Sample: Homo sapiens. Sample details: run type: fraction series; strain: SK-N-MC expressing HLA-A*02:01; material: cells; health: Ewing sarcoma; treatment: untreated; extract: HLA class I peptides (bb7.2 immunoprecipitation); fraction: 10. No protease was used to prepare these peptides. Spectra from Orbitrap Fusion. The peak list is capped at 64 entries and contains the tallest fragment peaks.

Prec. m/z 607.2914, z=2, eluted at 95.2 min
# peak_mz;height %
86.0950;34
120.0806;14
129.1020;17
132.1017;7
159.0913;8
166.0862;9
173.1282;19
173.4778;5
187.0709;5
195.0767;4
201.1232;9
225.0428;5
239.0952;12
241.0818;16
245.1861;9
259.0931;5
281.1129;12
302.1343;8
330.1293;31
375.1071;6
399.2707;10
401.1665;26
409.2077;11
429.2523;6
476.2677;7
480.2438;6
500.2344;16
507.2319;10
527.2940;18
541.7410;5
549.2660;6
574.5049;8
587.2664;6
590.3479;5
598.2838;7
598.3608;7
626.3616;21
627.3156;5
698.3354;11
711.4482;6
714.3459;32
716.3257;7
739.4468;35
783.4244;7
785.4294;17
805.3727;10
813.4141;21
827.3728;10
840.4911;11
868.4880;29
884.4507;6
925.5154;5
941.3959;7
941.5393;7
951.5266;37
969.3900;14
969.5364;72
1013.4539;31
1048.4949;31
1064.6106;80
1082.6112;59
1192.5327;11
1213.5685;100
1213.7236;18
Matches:
#1 (ac)-TDAAVSFAKDF [0.99]
Chemical formula: C55H80N12O19
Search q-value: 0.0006
Protein: ADP/ATP translocase 2 (SLC25A5, P05141)
Position in protein: 2-12
Assignments: 120.0806 is Imm-F | 166.0862 is y(1) | 241.0818 is b(2)-H2O | 259.0931 is b(2) | 281.1129 is y(2) | 302.1343 is a(3) | 330.1293 is b(3) | 401.1665 is b(4) | 409.2077 is y(3) | 480.2438 is y(4) | 500.2344 is b(5) | 587.2664 is b(6) | 598.2838 is prec-H2O++ | 627.3156 is y(5) | 714.3459 is y(6) | 716.3257 is b(7)-H2O | 805.3727 is b(8) | 813.4141 is y(7) | 884.4507 is y(8) | 1048.4949 is b(10) | 1213.5685 is prec
Probably mixed in: RLQEVIETLL/2 at m/z 607.36, with 132.1017 is y(1) | 245.1861 is y(2) | 527.2940 is b(4) | 626.3616 is b(5) | 739.4468 is b(6) | 868.4880 is b(7) | 969.5364 is b(8)